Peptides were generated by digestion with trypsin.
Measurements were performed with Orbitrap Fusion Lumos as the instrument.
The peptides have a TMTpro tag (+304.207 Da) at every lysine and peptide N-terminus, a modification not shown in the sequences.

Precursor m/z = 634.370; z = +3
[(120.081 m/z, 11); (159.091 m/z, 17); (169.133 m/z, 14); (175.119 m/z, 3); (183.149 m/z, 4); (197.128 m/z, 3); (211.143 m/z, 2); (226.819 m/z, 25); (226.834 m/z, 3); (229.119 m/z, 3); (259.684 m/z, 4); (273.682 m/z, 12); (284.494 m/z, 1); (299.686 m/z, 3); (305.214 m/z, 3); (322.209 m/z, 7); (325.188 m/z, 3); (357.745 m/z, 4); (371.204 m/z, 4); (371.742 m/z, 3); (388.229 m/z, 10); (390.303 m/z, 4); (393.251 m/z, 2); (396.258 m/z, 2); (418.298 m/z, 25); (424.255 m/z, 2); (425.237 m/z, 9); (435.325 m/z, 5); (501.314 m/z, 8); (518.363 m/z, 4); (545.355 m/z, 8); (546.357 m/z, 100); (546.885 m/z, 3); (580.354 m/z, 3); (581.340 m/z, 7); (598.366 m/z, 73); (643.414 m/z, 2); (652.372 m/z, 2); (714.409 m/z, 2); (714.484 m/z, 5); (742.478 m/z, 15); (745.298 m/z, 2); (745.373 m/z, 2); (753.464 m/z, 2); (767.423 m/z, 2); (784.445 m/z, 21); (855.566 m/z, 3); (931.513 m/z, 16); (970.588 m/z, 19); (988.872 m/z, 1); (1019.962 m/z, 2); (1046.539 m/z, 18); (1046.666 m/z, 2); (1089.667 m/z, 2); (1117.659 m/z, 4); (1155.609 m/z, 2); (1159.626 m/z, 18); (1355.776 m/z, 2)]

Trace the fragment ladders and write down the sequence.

The precursor sits at m/z 634.370 with charge 3+, so the neutral mass is 1900.088 Da.

y ions: C-terminus first, starting mass water plus a proton (19.018):
y1 175.119: +156.101 = R
y? 388.229: +213.110 = a gap (could be G + R, or N + V, in either order)
y? 501.314: +113.085 = L/I
y? 598.366: +97.052 = P
y? 784.445: +186.079 = W
y? 931.513: +147.068 = F
y? 1046.539: +115.026 = D
y? 1159.626: +113.087 = L/I
From the final y ion to the whole peptide (MH+): 741.47 = a stretch of undetermined residues

b series, read from the N-terminus, starting from a proton (1.007):
b1 418.298: +417.291 = L/I with the terminal +304.21
b2 546.357: +128.059 = Q
b3 643.414: +97.057 = P
b4 742.478: +99.064 = V
b5 855.566: +113.088 = L/I
b6 970.588: +115.022 = D
b7 1117.659: +147.071 = F

Combined: LQPVLDFWPL[213.110]R. These steps give only the mass of each gap. L stands for leucine or isoleucine, which have the same mass.

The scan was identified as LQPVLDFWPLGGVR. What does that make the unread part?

- GGV: calculated 213.111, observed 213.110
Calculated mass 1900.090 Da; observed 1900.088 Da.

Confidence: near certain
Interpreted peaks: 546.357 is b2, 598.366 is y6, 418.298 is b1, 784.445 is y7, 970.588 is b6, 1159.626 is y10, 1046.539 is y9, 159.091 is imm. W, 931.513 is y8, 742.478 is b4, 169.133 is internal PV-CO, 120.081 is imm. F, 388.229 is y4, 425.237 is internal PVLD, 501.314 is y5, 581.340 is y6-NH3, 714.484 is a4, 183.149 is internal PL-CO, 518.363 is a2, 390.303 is a1, 1117.659 is b7, 371.204 is y4-NH3, 175.119 is y1, 197.128 is internal PV, 855.566 is b5, 299.686 is y6²⁺, 305.214 is whole tag, 229.119 is internal LD, 325.188 is internal QPV, 424.255 is internal PLGGV, 1089.667 is a7, 767.423 is y7-NH3, 211.143 is internal PL, 643.414 is b3